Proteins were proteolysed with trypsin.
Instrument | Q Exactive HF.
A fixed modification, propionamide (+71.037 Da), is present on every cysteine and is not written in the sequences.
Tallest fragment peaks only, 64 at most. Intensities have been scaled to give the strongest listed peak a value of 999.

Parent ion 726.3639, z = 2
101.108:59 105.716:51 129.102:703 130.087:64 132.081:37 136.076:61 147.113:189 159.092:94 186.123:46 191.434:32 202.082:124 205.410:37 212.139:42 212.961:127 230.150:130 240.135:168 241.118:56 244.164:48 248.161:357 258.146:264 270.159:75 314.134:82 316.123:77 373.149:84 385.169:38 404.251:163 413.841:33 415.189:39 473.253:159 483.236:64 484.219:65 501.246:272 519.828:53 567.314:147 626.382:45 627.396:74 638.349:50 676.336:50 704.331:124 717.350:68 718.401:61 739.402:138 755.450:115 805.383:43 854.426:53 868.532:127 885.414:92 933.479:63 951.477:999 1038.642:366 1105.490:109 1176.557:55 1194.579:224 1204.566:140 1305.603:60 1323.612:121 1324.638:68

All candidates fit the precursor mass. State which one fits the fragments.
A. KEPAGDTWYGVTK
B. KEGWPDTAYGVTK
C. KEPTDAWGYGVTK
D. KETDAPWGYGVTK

B, KEGWPDTAYGVTK.

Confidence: 99%
What each peak is: 951.477 y9, 129.102 y1-H2O, 248.161 y2, 501.246 b4, 258.146 b2, 1194.579 y11, 147.113 y1, 240.135 b2-H2O, 404.251 y4, 473.253 a4, 567.314 y5, 1204.566 b11, 739.402 y7, 230.150 a2, 1323.612 y12, 1105.490 b10, 159.092 Imm-W, 885.414 b8, 373.149 int. EGW, 314.134 int. PDT, 717.350 precursor-H2O(2+), 484.219 b4-NH3, 130.087 y1-NH3, 483.236 b4-H2O, 933.479 y9-H2O, 136.076 Imm-Y, 1305.603 b12, 101.108 a1, 241.118 b2-NH3, 1176.557 y11-H2O, 854.426 y8, 638.349 y6, 385.169 int. PDTA
Probable second peptide in the scan: NSNVGLIQLNRPK (2+, m/z 726.92): 202.082 b2, 244.164 y2, 316.123 b3, 627.396 y5, 755.450 y6, 868.532 y7, 1038.642 y9